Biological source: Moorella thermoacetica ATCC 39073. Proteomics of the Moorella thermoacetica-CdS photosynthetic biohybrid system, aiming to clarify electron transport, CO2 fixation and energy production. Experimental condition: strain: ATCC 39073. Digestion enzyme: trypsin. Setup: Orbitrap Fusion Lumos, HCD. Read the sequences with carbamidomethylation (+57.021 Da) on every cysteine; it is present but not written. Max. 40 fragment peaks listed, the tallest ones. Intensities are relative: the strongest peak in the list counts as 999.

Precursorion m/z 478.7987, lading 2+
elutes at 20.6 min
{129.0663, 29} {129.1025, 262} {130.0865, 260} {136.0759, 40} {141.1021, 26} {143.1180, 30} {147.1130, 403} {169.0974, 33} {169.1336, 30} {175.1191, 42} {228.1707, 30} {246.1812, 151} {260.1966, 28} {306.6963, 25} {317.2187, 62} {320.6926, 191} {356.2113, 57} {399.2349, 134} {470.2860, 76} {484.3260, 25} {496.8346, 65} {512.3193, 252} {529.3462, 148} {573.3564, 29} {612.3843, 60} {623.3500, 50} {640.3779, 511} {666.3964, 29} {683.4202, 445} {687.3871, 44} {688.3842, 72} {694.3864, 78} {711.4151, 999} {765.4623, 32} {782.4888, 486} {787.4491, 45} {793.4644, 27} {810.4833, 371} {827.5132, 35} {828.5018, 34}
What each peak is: 129.1025 -> y1-H2O | 130.0865 -> y1-NH3 | 147.1130 -> y1 | 228.1707 -> y2-H2O | 246.1812 -> y2 | 317.2187 -> y3 | 320.6926 -> b5 2+ | 356.2113 -> b6 2+ | 399.2349 -> b3 | 470.2860 -> prec-NH3 2+ | 484.3260 -> a4 | 512.3193 -> b4 | 612.3843 -> a5 | 623.3500 -> b5-NH3 | 640.3779 -> b5 | 683.4202 -> a6 | 694.3864 -> b6-NH3 | 711.4151 -> b6 | 782.4888 -> a7 | 793.4644 -> b7-NH3 | 810.4833 -> b7
Candidate peptides:
1) RLELQAVK	99%
Modifications: none
Molecular formula: C42H77N13O12
Calculated mass: 955.5815 Da